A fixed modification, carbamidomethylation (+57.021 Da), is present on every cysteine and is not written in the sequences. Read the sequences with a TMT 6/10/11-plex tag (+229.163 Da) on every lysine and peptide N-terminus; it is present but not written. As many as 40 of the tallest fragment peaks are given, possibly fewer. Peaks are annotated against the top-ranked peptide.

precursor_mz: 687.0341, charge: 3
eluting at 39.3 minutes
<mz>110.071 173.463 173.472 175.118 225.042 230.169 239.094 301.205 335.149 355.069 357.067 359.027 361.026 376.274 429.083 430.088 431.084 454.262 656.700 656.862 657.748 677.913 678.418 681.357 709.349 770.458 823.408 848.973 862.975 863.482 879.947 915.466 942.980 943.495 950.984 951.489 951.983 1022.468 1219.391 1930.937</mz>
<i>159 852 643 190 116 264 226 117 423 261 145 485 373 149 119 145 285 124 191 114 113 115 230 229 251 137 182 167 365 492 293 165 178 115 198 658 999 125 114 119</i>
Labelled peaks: [(175.118, "y1"), (335.149, "y2"), (709.349, "y13++"), (823.408, "y15++"), (879.947, "y16++"), (301.205, "b1"), (770.458, "b6"), (454.262, "b7++"), (862.975, "b15++"), (1022.468, "y9-NH3"), (681.357, "prec-NH3+++"), (110.071, "imm. H"), (230.169, "intact tag"), (863.482, "b15++ isotope")]
Possible identities:
1) ALVEGAHLAAQLGLECR plus a sodium ion in place of a proton (+21.982 Da), site not determined (confidence 40%)
Precursor neutral mass: 2058.080 Da

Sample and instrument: Taxonomy: Thermochaetoides thermophila. Sample conditions: strain: CGMCC 3.17990; material: mycelium; medium: CCM medium; time: 3 days growth; temperature: 30, 50 and 55 °C mixed in one TMT set; fraction: 12. The digest was prepared with trypsin. Instrument and fragmentation method: Q Exactive Plus, HCD.